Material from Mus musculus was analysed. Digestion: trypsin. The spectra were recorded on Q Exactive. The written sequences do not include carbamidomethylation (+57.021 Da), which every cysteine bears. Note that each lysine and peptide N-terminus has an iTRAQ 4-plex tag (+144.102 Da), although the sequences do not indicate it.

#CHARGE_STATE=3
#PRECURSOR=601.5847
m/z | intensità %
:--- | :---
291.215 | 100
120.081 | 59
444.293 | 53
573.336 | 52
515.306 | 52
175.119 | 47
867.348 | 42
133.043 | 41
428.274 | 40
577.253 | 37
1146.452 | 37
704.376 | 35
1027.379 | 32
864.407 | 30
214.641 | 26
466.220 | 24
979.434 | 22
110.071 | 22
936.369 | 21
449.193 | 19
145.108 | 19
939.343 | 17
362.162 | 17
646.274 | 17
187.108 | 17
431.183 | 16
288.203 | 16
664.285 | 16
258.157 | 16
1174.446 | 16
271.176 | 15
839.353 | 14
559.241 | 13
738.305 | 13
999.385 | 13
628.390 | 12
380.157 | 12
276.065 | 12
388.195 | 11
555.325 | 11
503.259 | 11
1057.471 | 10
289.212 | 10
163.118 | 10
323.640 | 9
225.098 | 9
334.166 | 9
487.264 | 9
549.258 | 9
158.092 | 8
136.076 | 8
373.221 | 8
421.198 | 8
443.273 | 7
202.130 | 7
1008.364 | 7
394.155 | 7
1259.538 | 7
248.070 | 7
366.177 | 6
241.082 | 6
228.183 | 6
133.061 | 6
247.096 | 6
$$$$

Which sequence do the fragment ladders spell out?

The neutral mass of the precursor (m/z 601.5847, 3+) is 1801.732 Da.

y ladder as read from the C-terminus, with water plus a proton (19.018) as the base:
y1 175.119: +156.101 = R
y2 288.203: +113.084 = L/I
y? 444.293: +156.090 = a mass that would fit R, or G + V
y? 573.336: +129.043 = E
y? 704.376: +131.040 = M
y? 864.407: +160.031 = C(+57.02)
y? 979.434: +115.027 = D
MH+ exceeds the last y ion by 823.31, corresponding to residues not identified by this step

b ions: N-terminus first, starting mass one proton (1.007):
b1 202.130: +201.123 = G with the terminal +144.10
b2 362.162: +160.032 = C(+57.02)
b3 449.193: +87.031 = S
b4 577.253: +128.060 = Q
b5 664.285: +87.032 = S
b7 939.343: +275.058 = a mass that would fit C(+57.02) + D

b 664.285 plus y 979.434 differs from the neutral mass plus two protons by 160.03 = C(+57.02)

Reading, N- to C-terminus: GCSQSCDCME[gap 156.090]LR (unresolved stretches are given as masses). L = Leu or Ile.

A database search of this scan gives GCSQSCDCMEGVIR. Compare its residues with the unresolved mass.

156.090 = GV (calculated 156.090)
Peptide mass: 1801.734 Da (calculated).

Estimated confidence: 0.99
Fragment ions: 175.119 = y1, 288.203 = y2, 444.293 = y4, 573.336 = y5, 704.376 = y6, 864.407 = y7, 979.434 = y8, 202.130 = b1, 362.162 = b2, 449.193 = b3, 577.253 = b4, 664.285 = b5, 939.343 = b7, 158.092 = y1-NH3, 271.176 = y2-NH3, 555.325 = y5-H2O, 431.183 = b3-H2O, 559.241 = b4-H2O, 646.274 = b5-H2O, 334.166 = a2, 421.198 = a3, 549.258 = a4, 133.043 = imm. C(cam), 145.108 = tag ion